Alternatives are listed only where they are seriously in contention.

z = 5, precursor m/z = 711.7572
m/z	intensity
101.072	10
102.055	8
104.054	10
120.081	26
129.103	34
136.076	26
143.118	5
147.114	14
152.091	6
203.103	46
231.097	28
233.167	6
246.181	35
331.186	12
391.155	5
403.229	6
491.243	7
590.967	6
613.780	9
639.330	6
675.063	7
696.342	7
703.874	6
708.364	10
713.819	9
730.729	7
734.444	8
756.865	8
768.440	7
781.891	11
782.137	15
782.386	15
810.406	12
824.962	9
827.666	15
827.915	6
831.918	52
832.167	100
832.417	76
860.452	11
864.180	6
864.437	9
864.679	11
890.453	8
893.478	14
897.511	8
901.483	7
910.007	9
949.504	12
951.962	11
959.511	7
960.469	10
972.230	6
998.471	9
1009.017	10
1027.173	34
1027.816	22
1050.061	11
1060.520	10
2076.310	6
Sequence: TESLTGGDREVQRTLMQLLAEMDGFDSRGDVK
Confidence in the match: 0.60
Also possible: none of these (0.40)
Peak assignments: 147.114 y1 +K; 246.181 y2 +V; 331.186 y6²⁺; 613.780 y11²⁺; 713.819 y13²⁺ +AE; 231.097 b2 +TE; 951.962 b17²⁺; 129.103 y1-H2O; 756.865 b14-H2O²⁺; 203.103 a2; 101.072 imm. Q; 102.055 imm. E; 104.054 imm. M; 120.081 imm. F

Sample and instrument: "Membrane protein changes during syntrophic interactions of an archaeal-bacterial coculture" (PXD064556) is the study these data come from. Species listed for the study: Nitratidesulfovibrio vulgaris str. Hildenborough and Methanococcus maripaludis S2. The sample: treatment: monoculture; material: whole cells; medium: CCMA medium, anaerobic, 37 °C; time: stationary phase. The protease here was trypsin. Instrument: Orbitrap Exploris 480 (fragmentation by HCD).